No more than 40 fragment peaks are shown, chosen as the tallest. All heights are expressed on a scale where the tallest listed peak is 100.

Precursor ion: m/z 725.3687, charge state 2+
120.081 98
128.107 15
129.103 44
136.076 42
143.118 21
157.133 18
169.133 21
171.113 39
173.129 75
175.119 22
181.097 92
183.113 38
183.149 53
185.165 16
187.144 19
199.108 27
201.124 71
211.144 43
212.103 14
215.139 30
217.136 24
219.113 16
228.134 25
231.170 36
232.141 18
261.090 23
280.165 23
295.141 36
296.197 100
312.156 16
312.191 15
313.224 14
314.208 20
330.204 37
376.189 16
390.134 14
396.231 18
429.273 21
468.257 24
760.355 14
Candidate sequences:
* VTLMEEGFNPTVI - fairly confident
Chemical formula: C65H104N14O21S
Error: +0.5 ppm
Cleavages seen: 5 of 12
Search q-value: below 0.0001
Taxon: Mus musculus
Neutral mass: 1448.723 Da
Termini: one end was not made by the enzyme
Annotation: 120.081 imm. F, 173.129 a2, 183.113 b2-H2O, 201.124 b2, 231.170 y2, 296.197 b3-H2O, 314.208 b3, 390.134 MEE internal, 429.273 y4, 760.355 b7

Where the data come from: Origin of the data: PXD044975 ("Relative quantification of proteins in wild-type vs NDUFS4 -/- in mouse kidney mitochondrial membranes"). The material is from Mus musculus. Recorded for this sample: material: kidney mitochondrial membranes; genotype: Ndufs4 knockout (-/-); health: Leigh syndrome model; time: age 4-5 weeks. The sample was digested using trypsin. Data were collected with HCD fragmentation on Q Exactive HF.